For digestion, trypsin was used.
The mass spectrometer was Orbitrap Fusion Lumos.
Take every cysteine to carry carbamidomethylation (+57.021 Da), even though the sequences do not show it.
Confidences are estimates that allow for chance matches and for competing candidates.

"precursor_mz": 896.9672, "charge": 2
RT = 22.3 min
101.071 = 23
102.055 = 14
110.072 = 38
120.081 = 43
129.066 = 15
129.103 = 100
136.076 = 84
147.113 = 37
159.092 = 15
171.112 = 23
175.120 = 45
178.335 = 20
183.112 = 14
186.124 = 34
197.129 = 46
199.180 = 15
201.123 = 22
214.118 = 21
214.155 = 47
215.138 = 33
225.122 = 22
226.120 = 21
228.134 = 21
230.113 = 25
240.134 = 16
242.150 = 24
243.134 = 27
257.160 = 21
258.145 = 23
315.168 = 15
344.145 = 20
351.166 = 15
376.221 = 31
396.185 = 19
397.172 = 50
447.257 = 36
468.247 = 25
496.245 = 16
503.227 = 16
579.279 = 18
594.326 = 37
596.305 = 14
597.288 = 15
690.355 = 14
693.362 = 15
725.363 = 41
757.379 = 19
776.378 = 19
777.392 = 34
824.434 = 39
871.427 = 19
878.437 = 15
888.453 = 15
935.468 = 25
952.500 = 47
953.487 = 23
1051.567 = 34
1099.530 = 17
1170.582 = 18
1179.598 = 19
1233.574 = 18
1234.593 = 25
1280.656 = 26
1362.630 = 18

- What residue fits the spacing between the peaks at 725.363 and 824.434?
  The spacing comes out at 99.071. That corresponds to valine (V), residue mass 99.068.

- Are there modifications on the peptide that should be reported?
  No modification to report.

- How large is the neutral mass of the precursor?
  The neutral mass is 1791.920 Da, from (m/z − 1.00728) × 2.

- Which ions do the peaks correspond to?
  y1 +K at 147.11 | y3 +TQ at 376.22 | y4 +A at 447.26 | y5 +F at 594.33 | y6 +M at 725.36 | y7 +V at 824.43 | y8 +Q at 952.50 | y9 +V at 1051.57 | y10 +Q at 1179.60 | y11 +T at 1280.66 | b2 +QL at 242.15 | y1-H2O at 129.10 | y2-H2O at 257.16 | y2-NH3 at 258.15 | y8-NH3 at 935.47 | b2-NH3 at 225.12 | b4-H2O at 396.19 | b4-NH3 at 397.17 | b5-NH3 at 496.25 | b6-H2O at 596.31 | b6-NH3 at 597.29 | a1 at 101.07 | a2 at 214.16 | prec-NH3 2+ at 888.45 | imm F at 120.08

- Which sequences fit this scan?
  QLGDVTQVQVMFATQK
ID confidence: firm
Not ruled out: n/a

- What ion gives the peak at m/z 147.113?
  m/z 147.113: y1, the last residue (K), charge 1+.

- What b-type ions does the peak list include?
  b2.